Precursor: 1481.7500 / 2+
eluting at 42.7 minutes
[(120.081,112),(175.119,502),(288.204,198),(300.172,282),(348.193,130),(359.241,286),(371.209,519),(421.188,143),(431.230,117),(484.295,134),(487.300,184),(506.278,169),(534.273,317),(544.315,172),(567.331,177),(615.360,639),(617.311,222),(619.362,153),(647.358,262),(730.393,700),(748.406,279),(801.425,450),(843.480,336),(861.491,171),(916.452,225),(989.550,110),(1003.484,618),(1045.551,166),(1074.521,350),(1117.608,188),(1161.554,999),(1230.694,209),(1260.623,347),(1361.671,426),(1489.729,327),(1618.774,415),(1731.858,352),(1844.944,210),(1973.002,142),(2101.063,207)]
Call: LWAYLTIQQLLEQTVSASDADQQALR via the M+1 peak
Probability correct: 90%
Other possibilities: none found
Mods: none; Elemental formula: C131H209N35O43; Intensity explained: 91%; From protein: Inter-alpha-trypsin inhibitor heavy chain H4 (ITIH4, Q14624); Residues: 547-572; Organism: Homo sapiens; Order taken from the database: L1-W2
Fragment assignments:
y1	175.119
y2	288.204
b2	300.172
int AYL	348.193
y3	359.241
b3	371.209
int WAY	421.188
y4	487.300
a4	506.278
b4	534.273
y5	615.360
a5	619.362
b5	647.358
y6	730.393
b6	748.406
y7	801.425
b7-18	843.480
b7	861.491
y8	916.452
b8	989.550
y9	1003.484
y10	1074.521
b9	1117.608
y11	1161.554
b10	1230.694
y12	1260.623
y13	1361.671
y14	1489.729
y15	1618.774
y16	1731.858
y17	1844.944
y18	1973.002
y19	2101.063

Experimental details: The analysed material came from Homo sapiens. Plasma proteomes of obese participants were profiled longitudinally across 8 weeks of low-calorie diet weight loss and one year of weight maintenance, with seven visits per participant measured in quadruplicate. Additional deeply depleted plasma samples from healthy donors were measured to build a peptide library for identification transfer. Protein digestion was performed with trypsin. The fragments were produced by HCD.